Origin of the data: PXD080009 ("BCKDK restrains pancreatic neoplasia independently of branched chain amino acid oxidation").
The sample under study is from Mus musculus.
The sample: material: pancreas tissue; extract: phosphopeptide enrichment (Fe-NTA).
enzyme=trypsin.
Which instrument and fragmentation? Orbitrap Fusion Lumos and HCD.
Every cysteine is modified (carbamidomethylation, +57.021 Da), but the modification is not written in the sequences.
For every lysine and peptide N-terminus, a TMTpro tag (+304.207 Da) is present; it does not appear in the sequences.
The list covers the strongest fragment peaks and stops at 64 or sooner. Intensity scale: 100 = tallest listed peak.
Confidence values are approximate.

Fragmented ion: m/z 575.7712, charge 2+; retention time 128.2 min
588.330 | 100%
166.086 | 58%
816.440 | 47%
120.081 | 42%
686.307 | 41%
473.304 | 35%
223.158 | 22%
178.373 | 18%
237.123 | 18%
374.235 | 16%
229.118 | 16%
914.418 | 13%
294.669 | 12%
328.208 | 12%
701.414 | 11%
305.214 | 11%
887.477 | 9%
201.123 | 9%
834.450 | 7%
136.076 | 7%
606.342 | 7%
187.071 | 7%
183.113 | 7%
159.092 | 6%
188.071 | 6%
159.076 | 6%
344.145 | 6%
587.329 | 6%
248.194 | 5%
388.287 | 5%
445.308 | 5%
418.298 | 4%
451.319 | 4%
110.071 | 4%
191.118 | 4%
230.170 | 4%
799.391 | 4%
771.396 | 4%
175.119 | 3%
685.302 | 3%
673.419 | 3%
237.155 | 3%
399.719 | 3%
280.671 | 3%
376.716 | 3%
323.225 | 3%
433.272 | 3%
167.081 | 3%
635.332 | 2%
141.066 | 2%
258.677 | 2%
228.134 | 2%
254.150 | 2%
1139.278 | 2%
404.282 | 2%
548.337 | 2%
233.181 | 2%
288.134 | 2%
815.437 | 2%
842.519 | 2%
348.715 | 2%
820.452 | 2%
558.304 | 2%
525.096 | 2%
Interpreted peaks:
ion	m/z
y1 +F	166.086
y2 +A	237.123
b3 +S(+79.97)VD	686.307
b4 +L	799.391
b5 +D	914.418
b2-H3PO4	473.304
b3-H3PO4	588.330
b4-H3PO4	701.414
b5-H3PO4	816.440
b6-H3PO4	887.477
a4	771.396
DA-CO internal	159.076
DA internal	187.071
DL-CO internal	201.123
DL internal	229.118
DLD internal	344.145
immonium F	120.081
intact tag	305.214
Leading candidate: S(+79.97)VDLDAF
Estimated confidence: 0.99
Mods: phosphorylation on S1
Chemical formula: C42[13C]7H77N8[15N]2O19P
Calculated monoisotopic mass: 1149.5280 Da